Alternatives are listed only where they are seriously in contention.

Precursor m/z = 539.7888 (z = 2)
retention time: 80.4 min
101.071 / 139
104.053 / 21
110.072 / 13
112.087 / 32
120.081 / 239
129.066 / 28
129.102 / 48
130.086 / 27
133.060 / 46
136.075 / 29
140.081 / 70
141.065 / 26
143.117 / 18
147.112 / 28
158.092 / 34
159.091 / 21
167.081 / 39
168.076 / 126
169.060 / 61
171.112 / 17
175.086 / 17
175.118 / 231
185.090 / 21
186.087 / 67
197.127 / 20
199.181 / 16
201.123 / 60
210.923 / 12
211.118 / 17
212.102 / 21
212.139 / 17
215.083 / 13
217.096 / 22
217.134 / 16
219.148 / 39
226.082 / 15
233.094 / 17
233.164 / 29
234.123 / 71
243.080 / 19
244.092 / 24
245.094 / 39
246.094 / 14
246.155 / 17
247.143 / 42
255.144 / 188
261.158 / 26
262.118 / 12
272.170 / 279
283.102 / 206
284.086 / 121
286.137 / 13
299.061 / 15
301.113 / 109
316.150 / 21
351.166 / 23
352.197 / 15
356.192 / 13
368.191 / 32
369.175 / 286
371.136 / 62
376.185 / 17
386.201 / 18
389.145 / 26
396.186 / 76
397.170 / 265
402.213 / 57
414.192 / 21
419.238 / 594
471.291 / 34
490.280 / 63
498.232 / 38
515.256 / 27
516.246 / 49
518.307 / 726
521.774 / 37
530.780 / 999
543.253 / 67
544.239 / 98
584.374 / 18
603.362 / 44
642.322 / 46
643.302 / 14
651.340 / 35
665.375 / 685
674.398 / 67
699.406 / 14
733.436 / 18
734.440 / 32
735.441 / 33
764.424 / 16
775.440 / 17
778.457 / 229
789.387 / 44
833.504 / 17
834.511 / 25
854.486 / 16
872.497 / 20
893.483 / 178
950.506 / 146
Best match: QGDLFVFPR, probability 0.99
Modified residues: none
Precursor error: +2.1 ppm
Share of listed intensity explained: 76%
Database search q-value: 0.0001
Protein: Germin-like protein (AXG93_4346s1190, A0A176WSS2)
Protein positions: 134-142
Organism: Marchantia polymorpha
Measured neutral mass: 1077.563 Da
Ion assignments: [(101.07, "a1"), (112.09, "immonium R-NH3"), (120.08, "immonium F"), (158.09, "a2"), (168.08, "b2-H2O"), (169.06, "b2-NH3"), (175.12, "y1"), (186.09, "b2"), (219.15, "int FV-CO"), (233.16, "int LF-CO"), (247.14, "int FV"), (255.14, "y2-NH3"), (261.16, "int LF"), (272.17, "y2"), (283.10, "b3-H2O"), (284.09, "b3-NH3"), (286.14, "int GDL"), (301.11, "b3"), (376.19, "int DLF"), (386.20, "a4"), (396.19, "b4-H2O"), (397.17, "b4-NH3"), (402.21, "y3-NH3"), (414.19, "b4"), (419.24, "y3"), (518.31, "y4"), (530.78, "precursor-H2O 2+"), (543.25, "b5-H2O"), (544.24, "b5-NH3"), (642.32, "b6-H2O"), (643.30, "b6-NH3"), (665.38, "y5"), (778.46, "y6"), (789.39, "b7-H2O"), (893.48, "y7"), (950.51, "y8")]

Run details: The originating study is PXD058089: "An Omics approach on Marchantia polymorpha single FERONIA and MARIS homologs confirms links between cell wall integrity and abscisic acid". Sample from Marchantia polymorpha. Proteins were digested with trypsin. Instrument and fragmentation method: Q Exactive Plus, HCD.